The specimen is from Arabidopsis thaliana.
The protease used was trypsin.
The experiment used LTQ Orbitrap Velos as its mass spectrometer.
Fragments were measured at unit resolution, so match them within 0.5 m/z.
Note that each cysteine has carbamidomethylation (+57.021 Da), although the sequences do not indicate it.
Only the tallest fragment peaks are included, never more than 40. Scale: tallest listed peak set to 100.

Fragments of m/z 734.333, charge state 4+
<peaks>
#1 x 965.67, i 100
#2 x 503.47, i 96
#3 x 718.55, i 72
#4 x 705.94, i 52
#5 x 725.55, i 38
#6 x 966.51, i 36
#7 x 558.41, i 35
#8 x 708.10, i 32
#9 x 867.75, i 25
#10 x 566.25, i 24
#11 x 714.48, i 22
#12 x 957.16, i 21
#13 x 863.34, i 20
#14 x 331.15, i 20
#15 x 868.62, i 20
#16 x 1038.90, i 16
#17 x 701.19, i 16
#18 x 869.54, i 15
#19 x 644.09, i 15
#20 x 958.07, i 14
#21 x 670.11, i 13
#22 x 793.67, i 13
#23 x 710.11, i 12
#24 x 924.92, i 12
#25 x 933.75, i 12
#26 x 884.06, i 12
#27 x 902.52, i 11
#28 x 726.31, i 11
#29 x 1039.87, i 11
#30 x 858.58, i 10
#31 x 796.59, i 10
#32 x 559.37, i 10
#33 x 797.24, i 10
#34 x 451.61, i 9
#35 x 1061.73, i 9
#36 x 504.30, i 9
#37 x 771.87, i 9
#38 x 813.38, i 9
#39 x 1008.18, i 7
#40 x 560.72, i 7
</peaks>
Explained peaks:
y3: 331.15
y5: 558.41
y8: 858.58
y9++: 503.47
y10++: 560.72
y15++: 867.75
y18++: 1061.73
y18+++: 708.10
b7: 813.38
b12++: 718.55
b16++: 965.67
b17++: 1038.90
y5 isotope: 559.37
First choice: N[+0.9840]GNM[+15.9949]NHKPQYPHSYEDFKGDVQPSK
Probability: 0.60
Close rivals: NGN[+0.9840]M[+15.9949]NHKPQYPHSYEDFKGDVQPSK (confidence 0.15); NGNM[+15.9949]N[+0.9840]HKPQYPHSYEDFKGDVQPSK (confidence 0.15); none of these (confidence 0.10)